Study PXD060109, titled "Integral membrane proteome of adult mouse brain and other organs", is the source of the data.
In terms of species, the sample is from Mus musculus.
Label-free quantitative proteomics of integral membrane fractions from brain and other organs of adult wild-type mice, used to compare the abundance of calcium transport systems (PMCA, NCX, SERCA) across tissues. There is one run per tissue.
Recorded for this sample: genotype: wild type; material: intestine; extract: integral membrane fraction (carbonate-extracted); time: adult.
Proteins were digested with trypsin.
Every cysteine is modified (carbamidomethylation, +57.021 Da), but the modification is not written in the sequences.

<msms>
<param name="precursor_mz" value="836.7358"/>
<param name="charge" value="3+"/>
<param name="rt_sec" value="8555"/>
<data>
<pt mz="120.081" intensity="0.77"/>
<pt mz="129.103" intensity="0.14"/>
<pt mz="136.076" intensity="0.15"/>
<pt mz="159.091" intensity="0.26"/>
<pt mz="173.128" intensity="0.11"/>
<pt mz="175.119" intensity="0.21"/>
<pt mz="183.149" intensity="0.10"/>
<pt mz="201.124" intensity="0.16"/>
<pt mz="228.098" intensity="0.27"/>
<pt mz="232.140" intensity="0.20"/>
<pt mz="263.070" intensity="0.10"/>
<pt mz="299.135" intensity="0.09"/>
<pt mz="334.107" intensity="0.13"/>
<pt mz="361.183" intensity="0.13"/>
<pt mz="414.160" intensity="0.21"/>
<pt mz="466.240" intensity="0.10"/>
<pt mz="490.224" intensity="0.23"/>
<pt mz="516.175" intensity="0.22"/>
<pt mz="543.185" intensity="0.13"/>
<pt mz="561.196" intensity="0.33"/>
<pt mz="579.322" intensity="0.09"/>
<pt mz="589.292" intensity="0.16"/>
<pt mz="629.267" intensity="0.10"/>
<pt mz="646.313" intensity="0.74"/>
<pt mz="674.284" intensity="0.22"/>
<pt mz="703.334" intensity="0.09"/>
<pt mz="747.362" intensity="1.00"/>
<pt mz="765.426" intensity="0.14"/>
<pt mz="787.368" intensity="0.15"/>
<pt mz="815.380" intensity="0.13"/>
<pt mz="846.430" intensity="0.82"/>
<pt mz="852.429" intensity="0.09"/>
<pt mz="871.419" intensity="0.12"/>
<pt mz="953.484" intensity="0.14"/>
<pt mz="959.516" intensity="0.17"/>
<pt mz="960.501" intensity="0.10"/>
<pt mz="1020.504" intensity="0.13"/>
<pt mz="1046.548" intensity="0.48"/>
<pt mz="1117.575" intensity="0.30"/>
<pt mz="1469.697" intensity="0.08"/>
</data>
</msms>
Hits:
#1 [+27.9949]-QAADM[+15.9949]ILLDDNFASIVTGVEEGR	0.90
Theoretical neutral mass: 2507.1850 Da
Mass error: +0.2 ppm
Intensity explained: 76%
Bond coverage: 17 of 22
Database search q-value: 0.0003
Residues the ladder does not order: Q1-A2, L8-F12
Peak labels:
120.081: immonium F
173.128: int. SI-CO
175.119: y1
201.124: int. SI
228.098: b2
232.140: y2
263.070: int. DM[+15.9949]
299.135: b3
334.107: int. ADM[+15.9949]
361.183: y3
414.160: b4
490.224: y4
543.185: b5-H2O
561.196: b5
589.292: y5
646.313: y6
674.284: b6
747.362: y7
787.368: b7
846.430: y8
959.516: y9
1046.548: y10
1117.575: y11